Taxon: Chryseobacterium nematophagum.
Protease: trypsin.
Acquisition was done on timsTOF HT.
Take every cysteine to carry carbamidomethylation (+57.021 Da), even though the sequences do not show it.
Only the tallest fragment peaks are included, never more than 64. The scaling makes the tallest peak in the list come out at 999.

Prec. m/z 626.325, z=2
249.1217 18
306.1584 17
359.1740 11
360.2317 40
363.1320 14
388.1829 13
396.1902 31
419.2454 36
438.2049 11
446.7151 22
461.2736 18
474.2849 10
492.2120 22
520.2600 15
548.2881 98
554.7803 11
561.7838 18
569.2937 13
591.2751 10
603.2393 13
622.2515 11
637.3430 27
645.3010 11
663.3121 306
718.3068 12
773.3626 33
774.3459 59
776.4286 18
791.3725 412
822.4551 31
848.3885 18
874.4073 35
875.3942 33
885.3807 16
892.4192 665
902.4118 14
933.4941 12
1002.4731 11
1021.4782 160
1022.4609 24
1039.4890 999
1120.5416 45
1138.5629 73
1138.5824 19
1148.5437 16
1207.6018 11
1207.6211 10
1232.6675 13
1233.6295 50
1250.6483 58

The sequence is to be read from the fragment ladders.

With m/z 626.325 and charge 2+, the precursor has a neutral mass of 1250.635 Da.

y ions in order from the C-terminus, measured from water plus a proton (19.018):
y2 306.1584: +287.1406 = possibly M + R, or T + W (order not shown)
y3 419.2454: +113.0870 = L/I
y4 548.2881: +129.0427 = E
y5 663.3121: +115.0240 = D
y6 791.3725: +128.0604 = Q
y7 892.4192: +101.0467 = T
y8 1039.4890: +147.0698 = F
y9 1138.5629: +99.0739 = V
Remaining mass between the last y ion and MH+: 113.08 = L/I

b series, read from the N-terminus, starting from a proton (1.007):
b? 360.2317: +359.2244 = an unassigned stretch
b? 461.2736: +101.0419 = T

The steps fix LVFTQDEL<gap 287.1406>, where a mass stands for residues that they leave open. Read L as L or I.

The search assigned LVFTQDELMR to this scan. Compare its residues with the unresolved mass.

MR weighs 287.142, for the gap of 287.1406.
The peptide's calculated mass is 1250.633 Da.

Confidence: almost certain, 99%
Marked peaks: y2 (306.1584) | y3 (419.2454) | y4 (548.2881) | y5 (663.3121) | y6 (791.3725) | y6++ (396.1902) | y7 (892.4192) | y7++ (446.7151) | y8 (1039.4890) | y9 (1138.5629) | b3 (360.2317) | b4 (461.2736) | y5-H2O (645.3010) | y6-H2O (773.3626) | y6-NH3 (774.3459) | y7-H2O (874.4073) | y7-NH3 (875.3942) | y7-NH3++ (438.2049) | y8-H2O (1021.4782) | y8-NH3 (1022.4609) | y9-H2O (1120.5416) | int. FT (249.1217) | int. FTQD (492.2120)